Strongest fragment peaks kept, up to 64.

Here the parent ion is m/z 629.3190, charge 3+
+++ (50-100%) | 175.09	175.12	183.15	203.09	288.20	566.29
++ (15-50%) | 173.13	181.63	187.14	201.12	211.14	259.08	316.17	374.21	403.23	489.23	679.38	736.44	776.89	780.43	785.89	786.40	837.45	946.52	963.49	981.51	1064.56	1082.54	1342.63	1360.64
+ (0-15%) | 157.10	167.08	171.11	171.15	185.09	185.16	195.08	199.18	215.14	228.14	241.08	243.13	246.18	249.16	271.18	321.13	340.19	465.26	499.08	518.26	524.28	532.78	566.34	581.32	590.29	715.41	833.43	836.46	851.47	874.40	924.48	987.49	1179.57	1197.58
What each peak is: 175.12 is y1 +R, 288.20 is y2 +L, 403.23 is y3 +D, 566.29 is y4 +Y, 679.38 is y5 +I, 340.19 is y5^2, 780.43 is y6 +T, 837.45 is y7 +G, 924.48 is y8 +S, 981.51 is y9 +G, 1082.54 is y10 +T, 1197.58 is y11 +D, 1360.64 is y12 +Y, 785.89 is y14^2 +PL, 203.09 is b2 +AM, 316.17 is b3 +L, 271.18 is y2-17, 963.49 is y9-18, 1179.57 is y11-18, 590.29 is y11-18^2, 1342.63 is y12-18, 776.89 is y14-18^2, 833.43 is y15-18^2, 175.09 is a2, 183.15 is int(LP-28), 187.14 is int(TI-28), 211.14 is int(LP), 215.14 is int(TI), 374.21 is int(PLY), 489.23 is int(PLYD), 786.40 is y14^2 iso1
First choice: AMLPLYDTGSGTIYDLR - almost certain
Molecular formula: C84H132N20O27S
Calculated mass: 1884.9292 Da
Mass error: +3.2 ppm
Matched intensity: 67%
Bond coverage: 14 of 16
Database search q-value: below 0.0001
Protein: heparosan-N-sulfate-glucuronate 5-epimerase (Glce, A0A9J7G0M2)
Order taken from the database: A1-M2, P4-L5

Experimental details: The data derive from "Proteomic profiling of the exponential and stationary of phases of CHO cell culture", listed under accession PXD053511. Taxon: Cricetulus griseus. The enzyme used for digestion was trypsin. Fragment spectra were generated by HCD and measured on Orbitrap Eclipse.